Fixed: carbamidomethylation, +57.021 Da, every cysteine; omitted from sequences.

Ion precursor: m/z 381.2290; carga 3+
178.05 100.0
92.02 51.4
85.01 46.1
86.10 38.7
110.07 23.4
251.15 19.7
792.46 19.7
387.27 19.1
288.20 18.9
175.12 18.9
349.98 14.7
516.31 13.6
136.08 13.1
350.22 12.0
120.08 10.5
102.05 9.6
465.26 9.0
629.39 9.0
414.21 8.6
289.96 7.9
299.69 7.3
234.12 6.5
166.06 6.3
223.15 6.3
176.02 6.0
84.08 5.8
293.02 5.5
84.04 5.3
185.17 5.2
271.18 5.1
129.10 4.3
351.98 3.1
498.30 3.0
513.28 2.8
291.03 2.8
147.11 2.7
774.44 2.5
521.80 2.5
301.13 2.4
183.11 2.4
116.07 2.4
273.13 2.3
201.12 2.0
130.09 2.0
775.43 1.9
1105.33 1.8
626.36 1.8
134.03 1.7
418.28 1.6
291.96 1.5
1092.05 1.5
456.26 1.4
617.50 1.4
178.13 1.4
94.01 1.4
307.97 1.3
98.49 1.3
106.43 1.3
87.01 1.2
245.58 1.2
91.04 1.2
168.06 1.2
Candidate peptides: {"VLHYLEVLR": "99%"}
Monoisotopic mass: 1140.6655 Da
Error: -0.3 ppm
Matched intensity: 42%
Bonds covered: 8 of 8
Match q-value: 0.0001
Residues whose order the peaks leave open: none
Peak assignments: 84.04 (imm E-H2O), 86.10 (imm L/I), 102.05 (imm E), 110.07 (imm H), 136.08 (imm Y), 175.12 (y1), 185.17 (a2), 271.18 (y2-NH3), 288.20 (y2), 350.22 (b3), 387.27 (y3), 414.21 (internal-LHY), 456.26 (y7-H2O++), 465.26 (y7++), 498.30 (y4-H2O), 513.28 (b4), 516.31 (y4), 521.80 (y8++), 626.36 (b5), 629.39 (y5), 774.44 (y6-H2O), 775.43 (y6-NH3), 792.46 (y6)

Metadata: Peptides were generated by digestion with trypsin. Tandem mass spectra were obtained on Q Exactive HF.